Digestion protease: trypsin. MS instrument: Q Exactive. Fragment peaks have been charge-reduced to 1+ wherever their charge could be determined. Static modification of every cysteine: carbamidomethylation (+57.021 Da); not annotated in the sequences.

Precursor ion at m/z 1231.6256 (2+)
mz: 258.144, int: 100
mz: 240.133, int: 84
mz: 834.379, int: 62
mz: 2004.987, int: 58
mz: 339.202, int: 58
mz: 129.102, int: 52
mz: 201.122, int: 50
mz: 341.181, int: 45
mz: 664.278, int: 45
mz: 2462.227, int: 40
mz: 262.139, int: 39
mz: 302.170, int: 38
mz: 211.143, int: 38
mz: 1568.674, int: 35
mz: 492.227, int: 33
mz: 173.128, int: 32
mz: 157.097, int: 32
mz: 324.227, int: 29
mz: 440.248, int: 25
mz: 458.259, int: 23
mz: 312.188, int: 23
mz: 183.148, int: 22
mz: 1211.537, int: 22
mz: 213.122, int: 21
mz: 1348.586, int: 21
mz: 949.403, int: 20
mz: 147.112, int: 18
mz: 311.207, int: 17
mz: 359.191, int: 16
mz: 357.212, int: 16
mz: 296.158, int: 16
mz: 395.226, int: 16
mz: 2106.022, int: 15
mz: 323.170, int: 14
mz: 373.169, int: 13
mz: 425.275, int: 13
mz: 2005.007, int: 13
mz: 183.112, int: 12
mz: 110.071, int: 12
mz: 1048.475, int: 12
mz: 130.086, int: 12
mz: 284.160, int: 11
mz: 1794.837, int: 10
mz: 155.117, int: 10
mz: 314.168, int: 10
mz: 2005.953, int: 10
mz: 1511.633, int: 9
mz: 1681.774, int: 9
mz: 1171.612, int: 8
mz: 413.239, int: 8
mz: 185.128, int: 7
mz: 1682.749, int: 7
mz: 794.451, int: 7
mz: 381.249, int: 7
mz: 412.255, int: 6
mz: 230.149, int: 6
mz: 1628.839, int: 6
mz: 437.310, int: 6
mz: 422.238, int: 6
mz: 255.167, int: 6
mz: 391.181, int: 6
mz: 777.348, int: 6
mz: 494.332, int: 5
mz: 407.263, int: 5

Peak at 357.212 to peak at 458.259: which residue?
The interval measures 101.047 and matches threonine (T), residue mass 101.048.

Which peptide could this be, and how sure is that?
GVTVTPLLLGYHYVDGIGDTEDK 0.99

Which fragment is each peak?
258.14 = b(3); 240.13 = b(3)-H2O; 834.38 = y(8); 2004.99 = y(18); 339.20 = b(4)-H2O; 129.10 = a(2); 201.12 = VT internal; 664.28 = y(6); 2462.23 = p; 262.14 = y(2); 302.17 = TVT internal; 211.14 = PL internal; 1568.67 = y(14); 492.23 = y(4); 173.13 = VT-CO internal; 157.10 = b(2); 324.23 = PLL internal; 440.25 = b(5)-H2O; 458.26 = b(5); 312.19 = TPL internal; 183.15 = PL-CO internal; 1211.54 = y(11); 1348.59 = y(12); 949.40 = y(9); 147.11 = y(1); 357.21 = b(4); 2106.02 = y(19); 373.17 = y(3)-H2O; 425.28 = TPLL internal; 183.11 = VT-H2O internal; 110.07 = H immonium; 1048.48 = y(10); 130.09 = y(1)-NH3; 284.16 = TVT-H2O internal; 1794.84 = y(16); 1681.77 = y(15); 230.15 = a(3); 437.31 = PLLL internal; 391.18 = y(3); 494.33 = PLLLG internal

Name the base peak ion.
m/z 258.144 is assigned as b(3), that is, the first 3 residues (GVT), charge 1+.